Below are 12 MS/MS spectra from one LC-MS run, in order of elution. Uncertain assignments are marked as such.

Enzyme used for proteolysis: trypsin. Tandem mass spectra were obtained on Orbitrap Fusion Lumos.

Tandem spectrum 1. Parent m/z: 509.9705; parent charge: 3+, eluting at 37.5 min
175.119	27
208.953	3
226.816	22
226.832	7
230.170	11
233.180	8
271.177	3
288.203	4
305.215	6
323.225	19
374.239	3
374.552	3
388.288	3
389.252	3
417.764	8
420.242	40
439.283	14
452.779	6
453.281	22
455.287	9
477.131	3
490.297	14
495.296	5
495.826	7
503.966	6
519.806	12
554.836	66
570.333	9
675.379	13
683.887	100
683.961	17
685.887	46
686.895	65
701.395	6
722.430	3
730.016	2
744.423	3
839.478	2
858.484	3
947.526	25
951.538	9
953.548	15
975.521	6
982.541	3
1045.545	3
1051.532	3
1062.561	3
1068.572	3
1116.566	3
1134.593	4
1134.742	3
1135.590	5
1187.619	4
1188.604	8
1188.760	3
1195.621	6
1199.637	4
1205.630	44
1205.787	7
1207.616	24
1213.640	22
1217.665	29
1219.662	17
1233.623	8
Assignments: 175.12 [y1+ +R]; 288.20 [y2+ +L]; 389.25 [y3+ +T]; 490.30 [y4+ +T]; 554.84 [y7++ +GK[+304.2071]E]; 420.24 [b1+ +[+304.2071]-N[+0.9840]]; 455.29 [b3++ +GK[+304.2071]]; 519.81 [b4++ +E]; 570.33 [b5++ +T]; 271.18 [y2-NH3+]; 503.97 [prec-H2O+++]; 305.22 [tag ion]
Likeliest peptide: [+304.2071]-N[+0.9840]GK[+304.2071]ETTLR (99%)
Mass error: -1.1 ppm | Order not shown by the fragments: G2-K3

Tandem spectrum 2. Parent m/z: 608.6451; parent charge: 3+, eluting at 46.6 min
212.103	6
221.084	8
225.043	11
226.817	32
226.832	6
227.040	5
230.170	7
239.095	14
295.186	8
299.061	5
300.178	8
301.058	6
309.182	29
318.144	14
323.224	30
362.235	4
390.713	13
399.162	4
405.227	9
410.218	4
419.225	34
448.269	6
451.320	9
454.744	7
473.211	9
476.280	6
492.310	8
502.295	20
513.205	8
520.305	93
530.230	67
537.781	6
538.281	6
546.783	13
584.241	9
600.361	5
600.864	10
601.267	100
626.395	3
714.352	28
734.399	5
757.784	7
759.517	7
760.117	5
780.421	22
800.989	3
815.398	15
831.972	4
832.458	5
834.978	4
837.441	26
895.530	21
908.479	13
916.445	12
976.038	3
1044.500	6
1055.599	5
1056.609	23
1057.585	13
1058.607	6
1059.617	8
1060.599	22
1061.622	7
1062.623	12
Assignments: 473.21 [y5+]; 530.23 [y6+ +G]; 601.27 [y7+ +A]; 714.35 [y8+ +I]; 815.40 [y9+ +T]; 916.45 [y10+ +T]; 1044.50 [y12+ +GA]; 362.24 [b1+ +[+304.2071]-G]; 520.31 [b3+ +GT]; 780.42 [b5+ +PY]; 837.44 [b6+ +G]; 908.48 [b7+ +A]; 399.16 [y4-NH3+]; 513.21 [y6-NH3+]; 584.24 [y7-NH3+]; 502.30 [b3-H2O+]; 492.31 [a3+]; 318.14 [PYG internal]
Likeliest peptide: [+304.2071]-GGTPYGATTIAGGD[-18.0106]GSR (45%); or [+304.2071]-GGTPYGATTIAGGDGS[-18.0106]R (40%); or something unlisted (15%)
These differ only in where the modification sits.

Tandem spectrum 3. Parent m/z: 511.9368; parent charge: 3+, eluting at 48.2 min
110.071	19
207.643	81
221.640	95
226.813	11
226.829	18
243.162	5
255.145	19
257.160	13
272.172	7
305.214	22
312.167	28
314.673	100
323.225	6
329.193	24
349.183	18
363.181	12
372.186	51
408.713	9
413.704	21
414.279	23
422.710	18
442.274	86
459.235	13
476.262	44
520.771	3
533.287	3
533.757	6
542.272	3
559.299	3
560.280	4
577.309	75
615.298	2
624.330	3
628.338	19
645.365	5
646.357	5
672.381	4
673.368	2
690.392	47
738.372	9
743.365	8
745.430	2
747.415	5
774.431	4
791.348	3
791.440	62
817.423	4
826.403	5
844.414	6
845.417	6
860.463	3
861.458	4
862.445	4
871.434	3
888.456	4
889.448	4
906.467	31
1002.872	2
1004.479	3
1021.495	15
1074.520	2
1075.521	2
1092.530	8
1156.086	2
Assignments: 272.17 [y2+ +PR]; 329.19 [y3+ +G]; 476.26 [y4+ +F]; 577.31 [y5+ +T]; 690.39 [y6+ +L]; 791.44 [y7+ +T]; 906.47 [y8+ +N[+0.9840]]; 1021.50 [y9+ +D]; 1092.53 [y10+ +A]; 442.27 [b1+ +[+304.2071]-H]; 221.64 [b1++]; 257.16 [b2++ +A]; 628.34 [b3+ +D]; 314.67 [b3++]; 743.37 [b4+ +N[+0.9840]]; 372.19 [b4++]; 844.41 [b5+ +T]; 422.71 [b5++]; 255.15 [y2-NH3+]; 312.17 [y3-NH3+]; 459.24 [y4-NH3+]; 559.30 [y5-H2O+]; 560.28 [y5-NH3+]; 672.38 [y6-H2O+]; 673.37 [y6-NH3+]; 888.46 [y8-H2O+]; 889.45 [y8-NH3+]; 1074.52 [y10-H2O+]; 363.18 [b4-H2O++]; 826.40 [b5-H2O+]; 413.70 [b5-H2O++]; 520.77 [b7-H2O++]; 414.28 [a1+]; 110.07 [immonium H]; 305.21 [tag ion]; 845.42 [b5+ isotope]; 1075.52 [y10-H2O+ isotope]
Likeliest peptide: [+304.2071]-HADN[+0.9840]TLTFGPR (99%)
Mass error: -1.4 ppm | Order not shown by the fragments: P10-R11

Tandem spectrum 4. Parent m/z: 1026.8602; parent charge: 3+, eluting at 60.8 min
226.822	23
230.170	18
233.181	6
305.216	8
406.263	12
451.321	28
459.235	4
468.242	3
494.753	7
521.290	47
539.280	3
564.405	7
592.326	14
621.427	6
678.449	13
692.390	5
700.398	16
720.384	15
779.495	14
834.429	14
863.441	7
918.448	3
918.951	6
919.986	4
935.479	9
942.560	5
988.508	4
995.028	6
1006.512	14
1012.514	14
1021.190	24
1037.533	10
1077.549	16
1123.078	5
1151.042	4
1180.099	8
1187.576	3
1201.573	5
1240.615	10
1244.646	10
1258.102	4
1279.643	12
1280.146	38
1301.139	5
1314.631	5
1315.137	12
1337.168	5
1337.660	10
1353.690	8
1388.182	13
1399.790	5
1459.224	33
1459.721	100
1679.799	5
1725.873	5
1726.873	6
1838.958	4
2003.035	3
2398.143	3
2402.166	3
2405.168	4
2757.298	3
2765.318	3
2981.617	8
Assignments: 451.32 [y1+ +K[+304.2071]]; 564.41 [y2+ +L]; 621.43 [y3+ +G]; 678.45 [y4+ +G]; 779.50 [y5+ +T]; 942.56 [y6+ +Y]; 1399.79 [y10+]; 700.40 [y10++]; 1725.87 [y14+]; 863.44 [y14++]; 1838.96 [y15+ +I]; 919.99 [y15++]; 1123.08 [y19++]; 1180.10 [y20++ +N]; 1279.64 [y22++ +AQ]; 1337.17 [y23++ +D]; 406.26 [b1+ +[+304.2071]-T]; 521.29 [b2+ +D]; 592.33 [b3+ +A]; 720.38 [b4+ +Q]; 834.43 [b5+ +N]; 935.48 [b6+ +T]; 1006.51 [b7+ +A]; 1077.55 [b8+ +A]; 1240.62 [b9+ +Y]; 1353.69 [b10+ +I]; 1679.80 [b14+]; 918.45 [b15++ +R]; 1314.63 [b23++]; 988.51 [b7-H2O+]; 692.39 [a4+]; 1021.19 [prec-NH3+++]; 305.22 [tag ion]; 918.95 [b15++ isotope]; 1315.14 [b23++ isotope]; 1337.66 [y23++ isotope]; 1726.87 [y14+ isotope]
Likeliest peptide: [+304.2071]-TDAQNTAAYIGN[-17.0265]GDRAETYTGGLK[+304.2071] (70%); or something unlisted (30%)

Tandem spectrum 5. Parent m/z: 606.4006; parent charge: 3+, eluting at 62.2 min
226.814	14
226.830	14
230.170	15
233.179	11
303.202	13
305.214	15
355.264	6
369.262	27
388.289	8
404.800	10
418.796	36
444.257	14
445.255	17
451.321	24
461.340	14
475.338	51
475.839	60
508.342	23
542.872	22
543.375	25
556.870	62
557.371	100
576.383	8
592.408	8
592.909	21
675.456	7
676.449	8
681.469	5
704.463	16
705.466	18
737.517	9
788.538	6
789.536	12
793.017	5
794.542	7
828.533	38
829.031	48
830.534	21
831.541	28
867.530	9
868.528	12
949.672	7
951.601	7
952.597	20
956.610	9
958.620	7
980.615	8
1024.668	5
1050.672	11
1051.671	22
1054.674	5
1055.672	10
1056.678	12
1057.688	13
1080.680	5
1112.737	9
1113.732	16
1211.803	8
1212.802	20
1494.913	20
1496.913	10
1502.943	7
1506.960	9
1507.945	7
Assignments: 451.32 [y1+ +K[+304.2071]]; 508.34 [y2+ +G]; 303.20 [y3++ +P]; 704.46 [y4+ +V]; 867.53 [y5+ +Y]; 980.62 [y6+ +I]; 737.52 [b1+ +[+304.2071]-K[+304.2071]]; 369.26 [b1++]; 418.80 [b2++ +V]; 949.67 [b3+ +I]; 475.34 [b3++]; 1112.74 [b4+ +Y]; 556.87 [b4++]; 1211.80 [b5+ +V]; 305.21 [tag ion]; 475.84 [b3++ isotope]; 557.37 [b4++ isotope]; 705.47 [y4+ isotope]; 868.53 [y5+ isotope]; 1113.73 [b4+ isotope]; 1212.80 [b5+ isotope]
Likeliest peptide: [+304.2071]-K[+304.2071]VIYVPGK[+304.2071] picked at isotope +1 (99%)
Order not shown by the fragments: none

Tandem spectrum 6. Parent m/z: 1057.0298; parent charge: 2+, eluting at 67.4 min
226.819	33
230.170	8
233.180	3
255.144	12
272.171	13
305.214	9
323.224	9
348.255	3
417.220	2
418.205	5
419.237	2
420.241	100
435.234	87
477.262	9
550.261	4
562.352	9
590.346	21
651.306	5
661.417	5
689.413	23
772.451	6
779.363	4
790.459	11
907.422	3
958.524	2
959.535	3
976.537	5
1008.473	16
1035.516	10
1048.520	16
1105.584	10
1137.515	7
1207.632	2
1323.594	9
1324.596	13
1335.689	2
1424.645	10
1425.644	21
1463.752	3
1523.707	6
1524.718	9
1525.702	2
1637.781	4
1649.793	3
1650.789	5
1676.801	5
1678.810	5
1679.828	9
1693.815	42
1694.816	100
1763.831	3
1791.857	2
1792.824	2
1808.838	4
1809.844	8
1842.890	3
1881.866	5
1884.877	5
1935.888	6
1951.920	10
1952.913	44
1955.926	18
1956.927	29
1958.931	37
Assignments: 272.17 [y2+ +PR]; 435.23 [y3+ +Y]; 550.26 [y4+ +D]; 651.31 [y5+ +T]; 779.36 [y6+ +Q]; 907.42 [y7+ +Q]; 1008.47 [y8+ +T]; 1137.52 [y9+ +E]; 1323.59 [y10+ +W]; 1424.65 [y11+ +T]; 1523.71 [y12+ +V]; 1693.82 [y14+ +GL]; 420.24 [b1+ +[+304.2071]-N[+0.9840]]; 477.26 [b2+ +G]; 590.35 [b3+ +L]; 689.41 [b4+ +V]; 790.46 [b5+ +T]; 976.54 [b6+ +W]; 1105.58 [b7+ +E]; 1678.81 [b12+]; 255.14 [y2-NH3+]; 417.22 [y3-H2O+]; 418.21 [y3-NH3+]; 1676.80 [y14-NH3+]; 772.45 [b5-H2O+]; 958.52 [b6-H2O+]; 562.35 [a3+]; 661.42 [a4+]; 1048.52 [prec-NH3++]; 305.21 [tag ion]; 1324.60 [y10+ isotope]; 1524.72 [y12+ isotope]
Likeliest peptide: [+304.2071]-N[+0.9840]GLVTWETQQTDYPR (99%)
Mass error: +0.1 ppm | Order not shown by the fragments: P14-R15

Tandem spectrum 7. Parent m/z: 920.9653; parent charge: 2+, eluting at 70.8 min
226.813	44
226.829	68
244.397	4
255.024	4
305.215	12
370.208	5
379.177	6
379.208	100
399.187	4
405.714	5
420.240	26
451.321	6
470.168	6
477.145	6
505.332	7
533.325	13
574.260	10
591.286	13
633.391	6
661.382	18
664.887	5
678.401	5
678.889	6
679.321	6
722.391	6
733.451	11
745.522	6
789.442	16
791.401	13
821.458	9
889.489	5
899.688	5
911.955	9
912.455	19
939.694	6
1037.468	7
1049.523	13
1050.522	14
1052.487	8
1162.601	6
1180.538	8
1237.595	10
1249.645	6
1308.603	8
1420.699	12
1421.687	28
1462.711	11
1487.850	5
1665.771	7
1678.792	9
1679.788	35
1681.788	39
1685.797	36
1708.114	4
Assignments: 379.21 [y3+ +GFR]; 591.29 [y5+ +PD]; 791.40 [y7+ +IS]; 1420.70 [y12+]; 420.24 [b1+ +[+304.2071]-D]; 533.33 [b2+ +L]; 661.38 [b3+ +Q]; 789.44 [b4+ +Q]; 1049.52 [b6+ +ME]; 1162.60 [b7+ +I]; 1249.65 [b8+ +S]; 574.26 [y5-NH3+]; 505.33 [a2+]; 633.39 [a3+]; 911.96 [prec-NH3++]; 370.21 [LQQ internal]; 305.22 [tag ion]; 912.46 [prec-NH3++ isotope]; 1050.52 [b6+ isotope]
Likeliest peptide: [+304.2071]-DLQQMEISPDGFR picked at isotope +1 (99%)
Order not shown by the fragments: M5-E6, P9-D10, G11-R13

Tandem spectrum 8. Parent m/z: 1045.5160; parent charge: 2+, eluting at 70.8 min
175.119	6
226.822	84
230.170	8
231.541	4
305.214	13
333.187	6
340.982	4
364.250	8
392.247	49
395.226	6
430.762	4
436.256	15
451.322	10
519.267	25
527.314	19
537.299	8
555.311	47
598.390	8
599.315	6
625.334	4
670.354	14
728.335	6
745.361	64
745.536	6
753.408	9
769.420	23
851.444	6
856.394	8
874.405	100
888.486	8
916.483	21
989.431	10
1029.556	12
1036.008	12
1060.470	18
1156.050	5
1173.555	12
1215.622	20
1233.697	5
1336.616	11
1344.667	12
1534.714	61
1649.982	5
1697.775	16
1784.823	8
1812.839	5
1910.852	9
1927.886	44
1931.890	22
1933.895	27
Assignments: 175.12 [y1+ +R]; 333.19 [y3+ +AS]; 519.27 [y4+ +W]; 745.36 [y6+ +PE]; 874.41 [y7+ +E]; 989.43 [y8+ +D]; 1060.47 [y9+ +A]; 1173.56 [y10+ +L]; 1336.62 [y11+ +Y]; 1534.71 [y13+ +PT]; 1697.78 [y14+ +Y]; 392.25 [b1+ +[+304.2071]-S]; 555.31 [b2+ +Y]; 753.41 [b4+ +PT]; 1029.56 [b6+ +YL]; 1215.62 [b8+ +AD]; 1344.67 [b9+ +E]; 728.34 [y6-NH3+]; 856.39 [y7-H2O+]; 537.30 [b2-H2O+]; 364.25 [a1+]; 527.31 [a2+]; 1036.01 [prec-H2O++]; 305.21 [tag ion]
Likeliest peptide: [+304.2071]-SYPTYLADEPEWASR picked at isotope +1 (99%)
Order not shown by the fragments: P3-T4, P10-E11, A13-S14

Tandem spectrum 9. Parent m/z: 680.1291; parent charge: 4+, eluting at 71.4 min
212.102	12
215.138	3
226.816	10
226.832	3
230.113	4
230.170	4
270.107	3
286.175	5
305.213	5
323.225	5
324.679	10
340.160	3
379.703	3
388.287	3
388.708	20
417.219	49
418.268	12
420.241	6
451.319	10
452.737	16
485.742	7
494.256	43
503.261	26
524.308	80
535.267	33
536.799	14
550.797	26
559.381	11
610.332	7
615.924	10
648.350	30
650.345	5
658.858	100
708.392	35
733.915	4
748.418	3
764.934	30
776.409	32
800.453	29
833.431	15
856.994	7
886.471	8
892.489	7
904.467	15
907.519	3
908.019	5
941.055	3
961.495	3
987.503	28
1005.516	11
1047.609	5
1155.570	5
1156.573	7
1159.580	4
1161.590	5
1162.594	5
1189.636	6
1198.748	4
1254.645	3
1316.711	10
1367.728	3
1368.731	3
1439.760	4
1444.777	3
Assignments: 451.32 [y1+ +K[+304.2071]]; 418.27 [y4++ +RVE]; 1047.61 [y6+ +PD]; 524.31 [y6++]; 610.33 [y8++ +GD]; 1316.71 [y9+ +P]; 658.86 [y9++]; 708.39 [y10++ +V]; 764.93 [y11++ +I]; 800.45 [y12++ +A]; 856.99 [y13++ +L]; 907.52 [y14++ +T]; 420.24 [b1+ +[+304.2071]-N[+0.9840]]; 535.27 [b2+ +D]; 648.35 [b3+ +L]; 776.41 [b4+ +Q]; 833.43 [b5+ +G]; 904.47 [b6+ +A]; 1005.52 [b7+ +T]; 1189.64 [b9+ +LA]; 650.35 [y9-NH3++]; 987.50 [b7-H2O+]; 748.42 [a4+]; 212.10 [GAT-H2O internal]; 215.14 [TL internal]; 230.11 [GAT internal]; 270.11 [PGD internal]; 286.18 [ATL internal]; 305.21 [tag ion]; 908.02 [y14++ isotope]
Likeliest peptide: [+304.2071]-N[+0.9840]DLQGATLAIVPGDPDRVEK[+304.2071] (99%)
Mass error: -0.7 ppm | Order not shown by the fragments: G13-D14, P15-D16, R17-E19

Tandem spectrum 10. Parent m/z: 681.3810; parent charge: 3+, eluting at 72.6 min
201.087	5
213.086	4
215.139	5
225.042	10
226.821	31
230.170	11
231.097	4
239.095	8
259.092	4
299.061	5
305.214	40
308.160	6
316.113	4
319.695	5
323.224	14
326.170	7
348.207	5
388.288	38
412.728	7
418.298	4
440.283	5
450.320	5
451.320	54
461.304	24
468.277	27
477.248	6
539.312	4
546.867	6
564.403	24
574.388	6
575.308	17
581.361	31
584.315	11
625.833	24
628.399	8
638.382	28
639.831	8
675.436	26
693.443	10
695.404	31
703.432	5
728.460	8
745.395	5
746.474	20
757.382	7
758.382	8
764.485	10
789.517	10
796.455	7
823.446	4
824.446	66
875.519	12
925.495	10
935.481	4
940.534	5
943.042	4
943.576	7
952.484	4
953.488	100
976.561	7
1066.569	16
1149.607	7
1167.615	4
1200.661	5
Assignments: no assignments
Likeliest peptide: no reliable match

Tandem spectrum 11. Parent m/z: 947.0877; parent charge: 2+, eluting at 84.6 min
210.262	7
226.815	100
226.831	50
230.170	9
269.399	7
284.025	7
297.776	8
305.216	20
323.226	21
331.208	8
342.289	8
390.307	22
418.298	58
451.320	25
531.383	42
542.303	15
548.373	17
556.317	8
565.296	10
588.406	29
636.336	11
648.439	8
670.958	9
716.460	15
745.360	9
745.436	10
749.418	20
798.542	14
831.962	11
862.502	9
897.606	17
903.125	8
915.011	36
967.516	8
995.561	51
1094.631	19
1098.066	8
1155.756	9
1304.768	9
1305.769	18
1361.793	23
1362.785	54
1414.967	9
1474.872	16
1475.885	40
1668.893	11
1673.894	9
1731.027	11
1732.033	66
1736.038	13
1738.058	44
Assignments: 331.21 [y3+ +GVR]; 542.30 [y5+ +PN]; 995.56 [y10+]; 1094.63 [y11+ +V]; 1304.77 [y13+ +PI]; 1361.79 [y14+ +G]; 1474.87 [y15+ +L]; 418.30 [b1+ +[+304.2071]-L]; 531.38 [b2+ +L]; 588.41 [b3+ +G]; 798.54 [b5+ +PI]; 897.61 [b6+ +V]; 390.31 [a1+]; 305.22 [tag ion]; 1305.77 [y13+ isotope]; 1362.79 [y14+ isotope]; 1475.89 [y15+ isotope]
Likeliest peptide: [+304.2071]-LLGPIVPGTVVPNGVR picked at isotope +1 (90%)
Order not shown by the fragments: P4-I5, P7-V11, P12-N13, G14-R16

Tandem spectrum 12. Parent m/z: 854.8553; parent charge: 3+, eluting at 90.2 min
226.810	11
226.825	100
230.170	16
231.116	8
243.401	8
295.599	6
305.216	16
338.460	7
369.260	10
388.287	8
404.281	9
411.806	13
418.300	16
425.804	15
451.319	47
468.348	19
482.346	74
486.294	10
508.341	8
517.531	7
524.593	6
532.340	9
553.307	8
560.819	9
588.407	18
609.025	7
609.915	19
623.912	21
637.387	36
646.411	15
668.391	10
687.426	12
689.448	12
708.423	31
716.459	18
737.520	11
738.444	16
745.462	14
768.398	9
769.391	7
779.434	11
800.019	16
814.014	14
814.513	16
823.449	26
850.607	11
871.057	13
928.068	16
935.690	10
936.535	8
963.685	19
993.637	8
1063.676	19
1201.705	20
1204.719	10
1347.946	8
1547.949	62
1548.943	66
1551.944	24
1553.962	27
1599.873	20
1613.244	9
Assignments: 451.32 [y1+ +K[+304.2071]]; 637.39 [y3+ +GE]; 708.42 [y4+ +A]; 823.45 [y5+ +D]; 936.54 [y6+ +L]; 1599.87 [y12+]; 737.52 [b1+ +[+304.2071]-K[+304.2071]]; 369.26 [b1++]; 850.61 [b2+ +L]; 425.80 [b2++]; 963.69 [b3+ +L]; 482.35 [b3++]; 623.91 [b5++ +PW]; 814.01 [b9++]; 928.07 [b11++ +LD]; 935.69 [a3+]; 305.22 [tag ion]; 814.51 [b9++ isotope]
Likeliest peptide: [+304.2071]-K[+304.2071]LLPWID[-18.0106]GLLDAGEK[+304.2071] (85%); or something unlisted (15%)
Mass error: +1.5 ppm | Order not shown by the fragments: P4-W5, I6-L9, G13-E14